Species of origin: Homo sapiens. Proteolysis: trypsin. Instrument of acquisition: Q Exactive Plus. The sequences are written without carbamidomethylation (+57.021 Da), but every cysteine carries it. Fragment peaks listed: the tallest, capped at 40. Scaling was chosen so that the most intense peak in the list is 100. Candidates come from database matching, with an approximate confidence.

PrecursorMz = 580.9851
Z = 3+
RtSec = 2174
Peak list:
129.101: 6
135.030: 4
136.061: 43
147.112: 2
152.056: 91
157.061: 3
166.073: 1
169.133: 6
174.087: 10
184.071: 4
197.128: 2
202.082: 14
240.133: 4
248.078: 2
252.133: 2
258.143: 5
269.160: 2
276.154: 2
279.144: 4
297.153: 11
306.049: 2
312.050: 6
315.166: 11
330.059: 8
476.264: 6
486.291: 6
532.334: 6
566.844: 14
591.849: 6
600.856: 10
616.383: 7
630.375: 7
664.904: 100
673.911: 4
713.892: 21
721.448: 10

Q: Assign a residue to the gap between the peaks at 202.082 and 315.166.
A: Peak-to-peak difference 113.084; matches leucine or isoleucine (L/I), residue mass 113.084.

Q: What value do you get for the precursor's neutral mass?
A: From (m/z − 1.00728) × 3 we get 1739.933 Da.

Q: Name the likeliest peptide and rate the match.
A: NSIPVS(ph)PVRPKPIEK (secure)

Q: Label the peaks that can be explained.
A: 664.904 -> y12-98^2, 713.892 -> y12^2, 566.844 -> y10-98^2, 202.082 -> b2, 315.166 -> b3, 297.153 -> b3-18, 721.448 -> y13-98^2, 174.087 -> a2, 616.383 -> y11-98^2, 532.334 -> y9^2, 169.133 -> int PV-28, 476.264 -> y12^3, 486.291 -> y4, 129.101 -> y1-18, 258.143 -> y2-18, 184.071 -> b2-18, 197.128 -> int PV, 147.112 -> y1, 276.154 -> y2